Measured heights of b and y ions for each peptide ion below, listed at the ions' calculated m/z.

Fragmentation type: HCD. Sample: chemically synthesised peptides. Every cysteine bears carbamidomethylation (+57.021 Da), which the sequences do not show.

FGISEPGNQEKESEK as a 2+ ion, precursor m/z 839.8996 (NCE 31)
(147.113, 5) (y1)|(205.097, 10) (b2)|(276.155, 2) (y2)|(318.181, 7) (b3)|(363.187, 8) (y3)|(405.213, 5) (b4)|(492.230, 4) (y4)|(496.238, 1) (y8^2)|(534.256, 5) (b5)|(573.275, 45) (y10^2)|
(620.325, 9) (y5)|(637.797, 1) (y11^2)|(681.313, 9) (y12^2)|(737.855, 3) (y13^2)|(749.368, 7) (y6)|(766.365, 5) (y14^2)|(877.426, 3) (y7)|(991.469, 5) (y8)|(1048.491, 8) (y9)|(1059.474, 1) (b10)|
(1145.543, 100) (y10)|(1274.586, 6) (y11)|(1361.618, 16) (y12)

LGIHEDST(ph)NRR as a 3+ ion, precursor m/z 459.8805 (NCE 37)
(171.113, 23) (b2)|(175.119, 100) (y1)|(223.135, 27) (y3^2)|(421.256, 7) (b4)|(550.298, 8) (b5)|(665.325, 8) (b6)

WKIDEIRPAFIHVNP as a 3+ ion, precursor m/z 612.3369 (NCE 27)
(116.071, 37) (y1)|(230.114, 26) (y2)|(315.182, 21) (b2)|(329.182, 5) (y3)|(428.266, 7) (b3)|(471.264, 9) (b7^2)|(582.338, 17) (y10^2)|(646.859, 20) (y11^2)|(672.335, 6) (b5)|(685.385, 15) (b11^2)|
(704.373, 32) (y12^2)|(753.914, 50) (b12^2)|(760.915, 100) (y13^2)|(803.449, 35) (b13^2)|(824.962, 27) (y14^2)|(860.470, 29) (b14^2)

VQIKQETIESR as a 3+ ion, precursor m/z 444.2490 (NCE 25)
(175.119, 3) (y1)|(228.134, 40) (b2)|(252.642, 5) (y4^2)|(262.151, 23) (y2)|(303.166, 1) (y5^2)|(341.218, 4) (b3)|(363.711, 3) (b6^2)|(391.194, 48) (y3)|(414.235, 7) (b7^2)|(431.717, 2) (y7^2)|
(469.313, 1) (b4)|(495.764, 35) (y8^2)|(504.278, 36) (y4)|(535.298, 1) (b9^2)|(552.306, 100) (y9^2)|(597.372, 3) (b5)|(605.325, 24) (y5)|(616.336, 34) (y10^2)|(726.414, 5) (b6)|(734.368, 15) (y6)|
(827.462, 9) (b7)|(862.427, 30) (y7)|(990.521, 3) (y8)

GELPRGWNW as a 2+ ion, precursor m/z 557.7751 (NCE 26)
(187.071, 38) (b2)|(205.097, 31) (y1)|(300.155, 15) (b3)|(319.140, 11) (y2)|(408.201, 11) (y6^2)|(455.730, 5) (b8^2)|(464.743, 21) (y7^2)|(553.309, 4) (b5)|(610.331, 3) (b6)|(718.342, 3) (y5)|
(796.410, 20) (b7)|(815.395, 100) (y6)|(910.453, 59) (b8)|(928.479, 20) (y7)

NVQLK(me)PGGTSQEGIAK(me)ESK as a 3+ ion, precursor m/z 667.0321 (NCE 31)
(147.113, 4) (y1)|(214.119, 33) (b2)|(234.145, 21) (y2)|(342.177, 25) (b3)|(345.213, 2) (y6^2)|(363.187, 3) (y3)|(373.724, 12) (y7^2)|(438.245, 10) (y8^2)|(455.261, 17) (b4)|(498.777, 2) (b10^2)|
(502.275, 6) (y9^2)|(505.298, 3) (y4)|(545.791, 11) (y10^2)|(576.335, 20) (y5)|(627.328, 3) (b12^2)|(653.336, 2) (y13^2)|(689.419, 8) (y6)|(701.862, 34) (y14^2)|(746.441, 51) (y7)|(772.918, 22) (y15^2)|
(829.460, 39) (y16^2)|(875.483, 39) (y8)|(883.476, 26) (b17^2)|(893.489, 100) (y17^2)|(909.515, 5) (b9)|(926.992, 6) (b18^2)|(943.023, 5) (y18^2)|(996.547, 9) (b10)|(1003.542, 7) (y9)|(1124.606, 6) (b11)|
(1253.648, 2) (b12)|(1310.670, 3) (b13)|(1402.717, 11) (y14)

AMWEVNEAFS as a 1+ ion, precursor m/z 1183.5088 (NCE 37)
(203.085, 44) (b2)|(253.118, 8) (y2)|(389.164, 99) (b3)|(518.207, 100) (b4)|(617.275, 16) (b5)|(731.318, 5) (b6)|(860.361, 6) (b7)

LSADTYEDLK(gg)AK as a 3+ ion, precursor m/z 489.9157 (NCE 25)
(147.113, 24) (y1)|(201.123, 38) (b2)|(218.150, 30) (y2)|(287.190, 11) (y4^2)|(344.703, 9) (y5^2)|(387.187, 7) (b4)|(409.224, 7) (y6^2)|(460.288, 76) (y3)|(488.235, 36) (b5)|(490.756, 10) (y7^2)|
(541.280, 11) (y8^2)|(573.372, 34) (y4)|(598.793, 13) (y9^2)|(625.799, 7) (b10^2)|(634.312, 29) (y10^2)|(651.298, 27) (b6)|(677.828, 49) (y11^2)|(688.399, 100) (y5)|(817.441, 57) (y6)|(895.368, 24) (b8)|
(980.505, 27) (y7)|(1081.552, 10) (y8)

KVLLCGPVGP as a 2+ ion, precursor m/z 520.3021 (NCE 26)
(116.071, 40) (y1)|(173.092, 100) (y2)|(228.171, 2) (b2)|(341.255, 8) (b3)|(369.213, 5) (y4)|(384.725, 3) (b7^2)|(426.235, 15) (y5)|(434.260, 2) (b8^2)|(454.339, 13) (b4)|(462.770, 4) (b9^2)|
(586.265, 13) (y6)|(614.369, 12) (b5)|(671.391, 11) (b6)|(699.349, 6) (y7)|(768.444, 3) (b7)|(812.433, 3) (y8)|(867.512, 82) (b8)|(924.534, 30) (b9)

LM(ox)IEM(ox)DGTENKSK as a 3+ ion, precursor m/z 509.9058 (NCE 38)
(147.113, 37) (y1)|(234.145, 59) (y2)|(238.645, 6) (y4^2)|(261.127, 100) (b2)|(303.166, 3) (y5^2)|(353.690, 14) (y6^2)|(362.240, 24) (y3)|(374.211, 16) (b3)|(382.201, 20) (y7^2)|(439.714, 8) (y8^2)|
(476.283, 56) (y4)|(503.253, 24) (b4)|(513.232, 18) (y9^2)|(577.753, 16) (y10^2)|(605.325, 53) (y5)|(634.295, 8) (y11^2)|(650.289, 8) (b5)|(706.373, 31) (y6)|(707.813, 3) (y12^2)|(763.394, 52) (y7)|
(878.421, 36) (y8)|(1025.457, 20) (y9)|(1154.499, 10) (y10)

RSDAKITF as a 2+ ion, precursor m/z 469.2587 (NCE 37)
(166.086, 82) (y1)|(267.134, 35) (y2)|(336.195, 14) (b6^2)|(359.167, 42) (b3)|(386.719, 12) (b7^2)|(430.204, 32) (b4)|(558.299, 100) (b5)|(671.383, 14) (b6)